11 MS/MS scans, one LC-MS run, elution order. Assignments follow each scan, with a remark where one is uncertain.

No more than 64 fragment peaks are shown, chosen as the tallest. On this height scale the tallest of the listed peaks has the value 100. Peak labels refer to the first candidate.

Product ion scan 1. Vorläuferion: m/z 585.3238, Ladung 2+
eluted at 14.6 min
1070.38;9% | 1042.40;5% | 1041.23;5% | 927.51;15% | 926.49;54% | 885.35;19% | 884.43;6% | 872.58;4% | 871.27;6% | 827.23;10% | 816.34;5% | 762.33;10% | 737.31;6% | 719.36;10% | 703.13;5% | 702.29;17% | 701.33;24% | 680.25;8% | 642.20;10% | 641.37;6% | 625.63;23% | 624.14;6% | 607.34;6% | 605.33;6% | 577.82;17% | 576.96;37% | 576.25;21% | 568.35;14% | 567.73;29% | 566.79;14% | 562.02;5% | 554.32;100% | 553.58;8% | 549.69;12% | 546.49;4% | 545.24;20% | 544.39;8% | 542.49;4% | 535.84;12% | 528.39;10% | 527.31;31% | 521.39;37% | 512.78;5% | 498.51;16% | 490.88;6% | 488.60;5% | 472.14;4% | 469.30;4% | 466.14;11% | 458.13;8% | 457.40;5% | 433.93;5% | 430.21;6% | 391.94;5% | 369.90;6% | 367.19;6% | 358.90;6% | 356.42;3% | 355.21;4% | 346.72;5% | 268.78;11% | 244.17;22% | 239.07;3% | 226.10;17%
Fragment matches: 244.17 (y2 +PK); 469.30 (y4 +PK); 884.43 (y8); 535.84 (y10^2 +AD); 430.21 (b5); 545.24 (b6 +D); 701.33 (b7 +R); 926.49 (b9 +PK); 226.10 (y2-18); 576.25 (p-18^2); 927.51 (b9 iso1)
Ranked matches:
1. VADSGDRPKPK 65%
2. something unlisted 35%

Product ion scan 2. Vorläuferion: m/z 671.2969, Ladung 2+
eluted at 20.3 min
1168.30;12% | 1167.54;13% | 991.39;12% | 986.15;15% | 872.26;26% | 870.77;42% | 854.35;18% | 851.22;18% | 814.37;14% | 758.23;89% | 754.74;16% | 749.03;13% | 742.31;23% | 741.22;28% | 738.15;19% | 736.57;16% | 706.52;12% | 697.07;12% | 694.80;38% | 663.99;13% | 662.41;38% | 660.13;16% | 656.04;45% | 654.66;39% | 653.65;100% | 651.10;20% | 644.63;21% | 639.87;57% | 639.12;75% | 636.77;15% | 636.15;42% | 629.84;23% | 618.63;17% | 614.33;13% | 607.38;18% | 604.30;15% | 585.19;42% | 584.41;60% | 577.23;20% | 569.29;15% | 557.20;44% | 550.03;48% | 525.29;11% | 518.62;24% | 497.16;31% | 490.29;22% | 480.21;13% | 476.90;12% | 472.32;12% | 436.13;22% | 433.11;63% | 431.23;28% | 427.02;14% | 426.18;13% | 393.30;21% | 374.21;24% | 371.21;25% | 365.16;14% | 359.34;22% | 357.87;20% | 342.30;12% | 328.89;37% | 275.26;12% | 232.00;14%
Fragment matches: 374.21 (y3 +QAR); 604.30 (y5 +DD); 741.22 (y6 +H); 371.21 (y6^2); 550.03 (y9^2 +LDE); 607.38 (y10^2 +D); 636.15 (y11^2 +G); 472.32 (b5); 738.15 (b7 +EH); 1167.54 (b11); 584.41 (b11^2); 662.41 (p-18^2)
Ranked matches:
1. AGDLDEHDDQAR 90%

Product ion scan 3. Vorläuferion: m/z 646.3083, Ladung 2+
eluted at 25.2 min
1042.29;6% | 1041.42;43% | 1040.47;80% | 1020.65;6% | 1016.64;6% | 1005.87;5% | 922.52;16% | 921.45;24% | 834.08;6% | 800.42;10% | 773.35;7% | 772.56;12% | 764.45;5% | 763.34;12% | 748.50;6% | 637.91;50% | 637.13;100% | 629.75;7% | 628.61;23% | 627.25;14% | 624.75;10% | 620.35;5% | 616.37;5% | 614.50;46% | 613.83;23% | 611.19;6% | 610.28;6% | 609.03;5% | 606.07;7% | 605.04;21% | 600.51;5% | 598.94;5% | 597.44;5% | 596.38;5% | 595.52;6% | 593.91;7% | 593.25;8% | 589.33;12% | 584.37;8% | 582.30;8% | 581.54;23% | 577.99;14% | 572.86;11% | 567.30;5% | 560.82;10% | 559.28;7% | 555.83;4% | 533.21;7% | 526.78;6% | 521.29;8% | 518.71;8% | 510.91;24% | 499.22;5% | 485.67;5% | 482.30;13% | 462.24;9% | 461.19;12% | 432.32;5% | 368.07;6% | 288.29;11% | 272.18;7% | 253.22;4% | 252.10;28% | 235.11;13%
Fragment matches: 772.56 (y6); 1040.47 (y9 +PGN); 577.99 (y10^2 +N); 252.10 (b2 +HN); 272.18 (y2-18); 235.11 (b2-17); 637.13 (p-18^2); 1041.42 (y9 iso1)
Ranked matches:
1. HNPGNPQWADR 40%
2. something unlisted 60%

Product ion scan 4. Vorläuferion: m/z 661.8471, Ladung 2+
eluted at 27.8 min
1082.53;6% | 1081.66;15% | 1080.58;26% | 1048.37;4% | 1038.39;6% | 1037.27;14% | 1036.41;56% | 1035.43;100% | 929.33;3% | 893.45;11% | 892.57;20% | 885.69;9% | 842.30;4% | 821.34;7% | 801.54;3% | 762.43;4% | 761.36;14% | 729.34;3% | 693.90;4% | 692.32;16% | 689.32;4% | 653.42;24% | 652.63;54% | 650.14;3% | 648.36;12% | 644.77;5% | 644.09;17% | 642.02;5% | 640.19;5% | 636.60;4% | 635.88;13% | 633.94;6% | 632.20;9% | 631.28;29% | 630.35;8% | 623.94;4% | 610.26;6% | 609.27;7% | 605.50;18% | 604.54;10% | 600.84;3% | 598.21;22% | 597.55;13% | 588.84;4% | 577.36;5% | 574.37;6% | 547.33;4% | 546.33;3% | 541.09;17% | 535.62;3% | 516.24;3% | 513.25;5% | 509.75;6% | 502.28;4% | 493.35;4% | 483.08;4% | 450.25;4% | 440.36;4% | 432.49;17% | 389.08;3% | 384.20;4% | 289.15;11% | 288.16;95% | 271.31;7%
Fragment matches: 288.16 (y2 +LR); 502.28 (y4 +VD); 631.28 (y5 +E); 598.21 (y9^2); 577.36 (b4); 692.32 (b5 +D); 821.34 (b6 +E); 1035.43 (b8 +VD); 729.34 (y6-17); 652.63 (p-18^2); 632.20 (y5 iso1); 1036.41 (b8 iso1)
Ranked matches:
1. KRYEDEVDLR 85%
2. something unlisted 15%

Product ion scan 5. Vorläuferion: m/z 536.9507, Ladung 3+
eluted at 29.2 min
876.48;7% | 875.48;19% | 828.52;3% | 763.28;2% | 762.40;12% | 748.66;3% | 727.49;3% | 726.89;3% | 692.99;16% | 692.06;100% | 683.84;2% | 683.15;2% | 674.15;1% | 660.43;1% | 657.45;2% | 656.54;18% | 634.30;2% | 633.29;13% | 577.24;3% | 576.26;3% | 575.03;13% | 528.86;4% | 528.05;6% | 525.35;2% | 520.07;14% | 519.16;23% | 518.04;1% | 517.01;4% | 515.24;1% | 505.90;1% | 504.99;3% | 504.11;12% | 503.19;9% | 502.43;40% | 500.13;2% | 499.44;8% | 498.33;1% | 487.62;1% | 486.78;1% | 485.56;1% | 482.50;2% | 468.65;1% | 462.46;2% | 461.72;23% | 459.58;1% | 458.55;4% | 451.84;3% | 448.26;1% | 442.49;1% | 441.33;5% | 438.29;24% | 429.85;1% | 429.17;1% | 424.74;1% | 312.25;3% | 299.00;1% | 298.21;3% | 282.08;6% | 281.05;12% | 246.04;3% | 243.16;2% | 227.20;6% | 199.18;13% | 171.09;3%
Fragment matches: 246.04 (y2 +AR); 575.03 (y10^2); 656.54 (y11^2 +Y); 438.29 (y11^3); 692.06 (y12^2 +A); 461.72 (y12^3); 748.66 (y13^2 +I); 227.20 (b2 +LI); 298.21 (b3 +A); 517.01 (b9^2); 199.18 (a2)
Ranked matches:
1. LIAYGKDRDEAMAR 98%

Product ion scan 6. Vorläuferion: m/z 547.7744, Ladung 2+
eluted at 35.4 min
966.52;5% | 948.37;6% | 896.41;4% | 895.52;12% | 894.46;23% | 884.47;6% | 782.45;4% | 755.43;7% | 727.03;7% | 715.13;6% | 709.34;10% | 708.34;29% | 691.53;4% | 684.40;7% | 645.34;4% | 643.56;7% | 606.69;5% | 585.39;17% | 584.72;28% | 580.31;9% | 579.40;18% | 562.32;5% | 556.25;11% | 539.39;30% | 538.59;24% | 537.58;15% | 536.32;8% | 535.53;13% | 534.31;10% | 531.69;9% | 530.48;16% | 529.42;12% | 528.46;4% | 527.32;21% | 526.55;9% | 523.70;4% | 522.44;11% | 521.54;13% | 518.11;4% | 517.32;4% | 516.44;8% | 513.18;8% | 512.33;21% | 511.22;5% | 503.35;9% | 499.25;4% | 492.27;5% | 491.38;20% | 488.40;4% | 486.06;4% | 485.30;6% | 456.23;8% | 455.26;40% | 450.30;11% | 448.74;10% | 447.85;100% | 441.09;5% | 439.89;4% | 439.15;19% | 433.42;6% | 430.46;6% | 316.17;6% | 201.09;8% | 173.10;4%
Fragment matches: 450.30 (y3 +FRK); 579.40 (y4 +E); 708.34 (y5 +E); 894.46 (y6 +W); 447.85 (y6^2); 512.33 (y7^2 +E); 201.09 (b2 +AE); 645.34 (b5 +WEE); 948.37 (b7 +FR); 433.42 (y3-17); 562.32 (y4-17); 173.10 (a2); 538.59 (p-18^2); 580.31 (y4 iso1); 709.34 (y5 iso1); 895.52 (y6 iso1)
Ranked matches:
1. AEWEEFRK 95%

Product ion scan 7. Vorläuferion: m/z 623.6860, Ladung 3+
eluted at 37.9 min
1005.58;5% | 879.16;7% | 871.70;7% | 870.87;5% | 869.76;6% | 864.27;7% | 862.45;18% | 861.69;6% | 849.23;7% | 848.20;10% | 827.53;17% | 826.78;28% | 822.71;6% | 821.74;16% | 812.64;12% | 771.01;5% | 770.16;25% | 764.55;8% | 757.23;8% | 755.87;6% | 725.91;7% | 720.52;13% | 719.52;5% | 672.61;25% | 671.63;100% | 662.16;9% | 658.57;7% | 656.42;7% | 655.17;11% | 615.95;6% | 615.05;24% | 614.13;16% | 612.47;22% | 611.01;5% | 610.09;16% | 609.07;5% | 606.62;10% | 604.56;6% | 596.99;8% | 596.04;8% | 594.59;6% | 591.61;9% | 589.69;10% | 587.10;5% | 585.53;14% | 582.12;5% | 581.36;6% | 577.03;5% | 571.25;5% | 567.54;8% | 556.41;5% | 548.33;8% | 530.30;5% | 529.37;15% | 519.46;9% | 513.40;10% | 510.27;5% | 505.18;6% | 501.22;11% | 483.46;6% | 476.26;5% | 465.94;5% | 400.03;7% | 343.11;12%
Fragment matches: no ion series assigned
Ranked matches: none found

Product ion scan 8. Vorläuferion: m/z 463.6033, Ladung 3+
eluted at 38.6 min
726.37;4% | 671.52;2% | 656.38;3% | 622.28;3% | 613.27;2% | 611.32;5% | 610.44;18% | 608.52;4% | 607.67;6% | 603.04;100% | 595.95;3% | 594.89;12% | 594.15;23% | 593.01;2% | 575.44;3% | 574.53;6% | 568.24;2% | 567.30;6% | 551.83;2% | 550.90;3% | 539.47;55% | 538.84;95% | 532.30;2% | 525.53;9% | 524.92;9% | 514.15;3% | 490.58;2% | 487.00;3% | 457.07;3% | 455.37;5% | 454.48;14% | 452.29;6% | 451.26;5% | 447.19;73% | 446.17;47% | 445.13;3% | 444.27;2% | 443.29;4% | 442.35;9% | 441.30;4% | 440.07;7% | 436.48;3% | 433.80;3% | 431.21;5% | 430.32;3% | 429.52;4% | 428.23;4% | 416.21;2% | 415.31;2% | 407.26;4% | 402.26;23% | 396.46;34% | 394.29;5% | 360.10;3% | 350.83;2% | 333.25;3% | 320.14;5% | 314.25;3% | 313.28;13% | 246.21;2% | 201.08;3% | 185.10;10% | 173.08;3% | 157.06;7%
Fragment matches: 538.84 (y10^2); 603.04 (y11^2 +Q); 402.26 (y11^3); 185.10 (b2 +AL); 313.28 (b3 +Q); 539.47 (b11^2)
Ranked matches:
1. ALQPLNAQLAGHR 50%
2. something unlisted 50%

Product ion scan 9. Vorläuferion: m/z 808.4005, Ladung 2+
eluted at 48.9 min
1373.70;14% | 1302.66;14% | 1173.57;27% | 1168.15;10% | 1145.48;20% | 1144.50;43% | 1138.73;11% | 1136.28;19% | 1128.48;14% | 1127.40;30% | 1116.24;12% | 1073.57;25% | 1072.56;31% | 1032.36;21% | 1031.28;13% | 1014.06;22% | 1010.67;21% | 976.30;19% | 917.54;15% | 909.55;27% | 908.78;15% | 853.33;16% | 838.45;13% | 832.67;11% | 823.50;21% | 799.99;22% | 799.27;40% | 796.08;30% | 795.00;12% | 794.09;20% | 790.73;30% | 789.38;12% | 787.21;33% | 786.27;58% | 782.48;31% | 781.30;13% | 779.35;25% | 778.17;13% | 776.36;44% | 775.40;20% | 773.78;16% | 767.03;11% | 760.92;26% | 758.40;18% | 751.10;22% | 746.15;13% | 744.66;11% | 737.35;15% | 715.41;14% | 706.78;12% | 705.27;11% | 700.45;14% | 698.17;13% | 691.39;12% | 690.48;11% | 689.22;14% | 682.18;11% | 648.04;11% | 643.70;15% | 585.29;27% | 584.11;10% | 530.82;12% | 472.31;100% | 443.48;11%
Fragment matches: no ion series assigned
Ranked matches: no confident match

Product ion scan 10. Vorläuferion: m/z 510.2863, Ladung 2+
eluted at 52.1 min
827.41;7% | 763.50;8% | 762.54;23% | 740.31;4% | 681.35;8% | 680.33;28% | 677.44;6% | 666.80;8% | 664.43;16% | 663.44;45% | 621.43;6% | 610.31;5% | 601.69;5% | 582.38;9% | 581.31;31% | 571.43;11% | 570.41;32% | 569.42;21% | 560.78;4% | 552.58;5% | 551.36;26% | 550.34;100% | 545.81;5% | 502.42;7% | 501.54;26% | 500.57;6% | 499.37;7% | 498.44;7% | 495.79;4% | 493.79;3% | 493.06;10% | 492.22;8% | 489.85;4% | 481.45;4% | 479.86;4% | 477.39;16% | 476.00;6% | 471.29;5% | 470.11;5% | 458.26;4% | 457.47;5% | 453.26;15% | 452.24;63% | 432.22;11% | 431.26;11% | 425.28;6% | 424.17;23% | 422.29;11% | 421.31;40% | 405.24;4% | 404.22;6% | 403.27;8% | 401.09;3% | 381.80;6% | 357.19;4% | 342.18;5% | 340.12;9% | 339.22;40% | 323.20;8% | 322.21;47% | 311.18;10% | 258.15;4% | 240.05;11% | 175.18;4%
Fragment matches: 175.18 (y1 +R); 322.21 (y2 +F); 421.31 (y3 +V); 550.34 (y4 +E); 663.44 (y5 +I); 762.54 (y6 +V); 381.80 (y6^2); 258.15 (b2 +EQ); 357.19 (b3 +V); 403.27 (y3-18); 240.05 (b2-18); 339.22 (b3-18); 452.24 (b4-18); 581.31 (b5-18); 680.33 (b6-18); 827.41 (b7-18); 501.54 (p-18^2); 422.29 (y3 iso1); 551.36 (y4 iso1); 582.38 (b5-18 iso1); 664.43 (y5 iso1); 763.50 (y6 iso1)
Ranked matches:
1. EQVIEVFR 98%

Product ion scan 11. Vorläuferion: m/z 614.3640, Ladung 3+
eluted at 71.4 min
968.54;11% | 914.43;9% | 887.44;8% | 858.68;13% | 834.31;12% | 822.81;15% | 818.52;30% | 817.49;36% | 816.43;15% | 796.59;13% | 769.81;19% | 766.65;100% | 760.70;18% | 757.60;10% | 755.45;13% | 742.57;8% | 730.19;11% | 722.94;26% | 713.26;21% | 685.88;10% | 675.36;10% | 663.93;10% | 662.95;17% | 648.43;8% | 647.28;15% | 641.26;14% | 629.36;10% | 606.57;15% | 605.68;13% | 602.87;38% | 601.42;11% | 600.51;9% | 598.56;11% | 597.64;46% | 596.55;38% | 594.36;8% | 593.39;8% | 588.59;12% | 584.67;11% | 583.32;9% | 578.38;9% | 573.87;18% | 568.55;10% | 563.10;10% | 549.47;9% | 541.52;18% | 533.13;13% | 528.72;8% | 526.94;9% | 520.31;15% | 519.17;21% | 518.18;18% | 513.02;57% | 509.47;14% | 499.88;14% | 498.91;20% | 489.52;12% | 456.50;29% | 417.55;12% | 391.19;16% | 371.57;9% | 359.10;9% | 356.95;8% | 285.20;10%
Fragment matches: 518.18 (y4); 647.28 (y5 +E); 817.49 (y7 +GL); 456.50 (b8^2); 513.02 (b9^2 +L); 541.52 (b10^2 +G); 597.64 (b11^2 +L)
Ranked matches:
1. TLRQGLELLGLETLER 95%

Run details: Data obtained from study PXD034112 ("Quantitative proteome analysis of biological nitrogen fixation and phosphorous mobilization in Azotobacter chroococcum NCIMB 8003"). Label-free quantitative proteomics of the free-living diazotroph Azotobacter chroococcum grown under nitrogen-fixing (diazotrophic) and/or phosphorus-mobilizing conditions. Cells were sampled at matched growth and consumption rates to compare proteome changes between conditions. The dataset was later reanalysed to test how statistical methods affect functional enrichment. Sample conditions: organism: Azotobacter chroococcum; strain: NCIMB 8003; material: cells. Digested with trypsin. Precursors were fragmented using CID; instrument: Orbitrap Fusion. Fragments were measured at unit resolution, so match them within 0.5 m/z.